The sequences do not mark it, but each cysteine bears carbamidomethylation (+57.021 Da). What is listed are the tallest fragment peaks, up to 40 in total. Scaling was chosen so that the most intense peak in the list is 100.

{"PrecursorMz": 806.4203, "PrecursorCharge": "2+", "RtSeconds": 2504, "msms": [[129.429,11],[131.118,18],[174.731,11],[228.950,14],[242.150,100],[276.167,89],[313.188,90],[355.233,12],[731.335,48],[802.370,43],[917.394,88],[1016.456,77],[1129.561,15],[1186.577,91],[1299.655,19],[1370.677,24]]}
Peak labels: 242.150 -> b2 | 276.167 -> y2 | 313.188 -> b3 | 355.233 -> internal ALGL | 731.335 -> y7 | 802.370 -> y8 | 917.394 -> y9 | 1016.456 -> y10 | 1129.561 -> y11 | 1186.577 -> y12 | 1299.655 -> y13 | 1370.677 -> y14
Best candidate: LQALGLVDAPEGGDTR (0.99)
Modifications: none; Molecular formula: C68H114N20O25; Calculated mass: 1610.8264 Da; Error: -0.2 ppm; Explained intensity: 93%; Backbone bonds with an ion: 9 of 15; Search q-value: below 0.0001; Protein match: dTDP-glucose 4,6-dehydratase (CCNA_01439, A0A0H3C7C2); Residues whose order the peaks leave open: L1-Q2, P10-D14, T15-R16

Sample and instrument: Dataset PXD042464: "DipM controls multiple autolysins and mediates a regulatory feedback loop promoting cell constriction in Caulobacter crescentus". The sample was prepared from Caulobacter vibrioides. Experimental condition: strain: NA1000 derivative; material: cells; extract: anti-FLAG co-immunoprecipitation after formaldehyde crosslinking. Digestion: trypsin. Instrument: Q Exactive Plus (fragmentation by HCD).